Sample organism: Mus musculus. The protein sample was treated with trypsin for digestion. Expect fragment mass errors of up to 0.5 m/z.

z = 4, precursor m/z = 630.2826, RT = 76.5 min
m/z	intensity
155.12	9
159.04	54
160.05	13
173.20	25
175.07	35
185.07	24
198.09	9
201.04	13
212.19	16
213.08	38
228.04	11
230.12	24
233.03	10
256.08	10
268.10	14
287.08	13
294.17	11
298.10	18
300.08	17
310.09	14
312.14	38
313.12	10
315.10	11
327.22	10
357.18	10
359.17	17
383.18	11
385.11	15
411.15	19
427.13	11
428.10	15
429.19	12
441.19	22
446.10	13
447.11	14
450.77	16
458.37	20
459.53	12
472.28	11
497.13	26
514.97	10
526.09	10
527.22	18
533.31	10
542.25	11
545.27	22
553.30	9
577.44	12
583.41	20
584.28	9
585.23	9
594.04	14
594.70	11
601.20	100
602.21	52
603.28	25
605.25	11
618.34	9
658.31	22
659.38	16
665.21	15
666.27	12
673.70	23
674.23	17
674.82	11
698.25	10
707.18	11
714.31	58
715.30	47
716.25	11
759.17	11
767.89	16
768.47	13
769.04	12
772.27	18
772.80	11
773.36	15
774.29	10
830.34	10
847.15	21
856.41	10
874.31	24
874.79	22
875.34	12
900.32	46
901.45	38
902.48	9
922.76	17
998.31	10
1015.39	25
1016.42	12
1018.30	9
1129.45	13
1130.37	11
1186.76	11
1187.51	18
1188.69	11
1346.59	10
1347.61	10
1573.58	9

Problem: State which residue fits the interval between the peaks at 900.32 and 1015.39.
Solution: The difference is 115.07, which corresponds to aspartate (D), residue mass 115.03.

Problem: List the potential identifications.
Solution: TKEVSINPDSTC[Carbamidomethyl]GNDWIC[Carbamidomethyl]EHR
Conf.: very high, 99%

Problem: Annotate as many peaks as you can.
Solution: 159.04 imm. W, 175.07 y1, 213.08 b2-NH3, 230.12 b2, 294.17 y2-H2O, 312.14 y2, 359.17 b3, 441.19 y3, 450.77 y6++, 527.22 b5-H2O or b10-H2O++, 545.27 b5, 601.20 y4, 602.21 y4 iso1, 658.31 b6, 673.70 y10++, 714.31 y5, 767.89 y12++, 874.31 y14++, 900.32 y6, 1015.39 y7, 1016.42 y7 iso1, 1129.45 y8, 1130.37 y8 iso1, 1346.59 y10, 1347.61 y10 iso1

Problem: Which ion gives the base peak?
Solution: The signal at m/z 601.20 is annotated y4: the last 4 residues (CEHR), charge 1+.

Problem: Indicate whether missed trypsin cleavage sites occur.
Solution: 1, after K2.

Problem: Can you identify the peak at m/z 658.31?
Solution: m/z 658.31 is b6: the first 6 residues (TKEVSI), charge 1+.

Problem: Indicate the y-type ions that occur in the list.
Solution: y1, y2, y3, y4, y5, y6, y7, y8, y10, y12 and y14.